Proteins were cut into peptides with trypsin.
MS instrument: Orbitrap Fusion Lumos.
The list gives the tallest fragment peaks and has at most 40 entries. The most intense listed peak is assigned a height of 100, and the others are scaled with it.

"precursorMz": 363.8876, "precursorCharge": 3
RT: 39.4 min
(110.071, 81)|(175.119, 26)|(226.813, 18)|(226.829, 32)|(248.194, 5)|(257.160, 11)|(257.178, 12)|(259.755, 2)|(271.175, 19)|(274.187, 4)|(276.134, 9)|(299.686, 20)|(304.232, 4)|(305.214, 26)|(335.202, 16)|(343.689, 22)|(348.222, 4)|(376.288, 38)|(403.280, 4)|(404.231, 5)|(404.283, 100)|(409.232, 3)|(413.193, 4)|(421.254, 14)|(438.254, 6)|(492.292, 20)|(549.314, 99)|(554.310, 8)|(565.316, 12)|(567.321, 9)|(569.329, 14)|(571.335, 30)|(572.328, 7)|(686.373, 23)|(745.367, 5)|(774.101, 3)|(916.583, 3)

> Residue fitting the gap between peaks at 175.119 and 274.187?
gap=99.068; residue=valine (V); residue mass=99.068

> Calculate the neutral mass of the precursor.
Take the m/z, subtract 1.00728, multiply what remains by 3, and you get 1088.641 Da.

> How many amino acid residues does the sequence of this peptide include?
7 residues in total.

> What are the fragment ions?
404.28 = b1, 549.31 = y5, 110.07 = imm. H, 376.29 = a1, 175.12 = y1, 305.21 = tag ion, 686.37 = y6, 343.69 = y6²⁺, 299.69 = b3²⁺, 492.29 = y4, 271.18 = b2²⁺, 335.20 = b4²⁺, 421.25 = y3, 257.16 = y2-NH3, 276.13 = int GAF, 404.23 = y3-NH3, 274.19 = y2, 413.19 = int HGAF

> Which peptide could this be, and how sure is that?
* [TMTpro]-VHGAFVR	high, 99%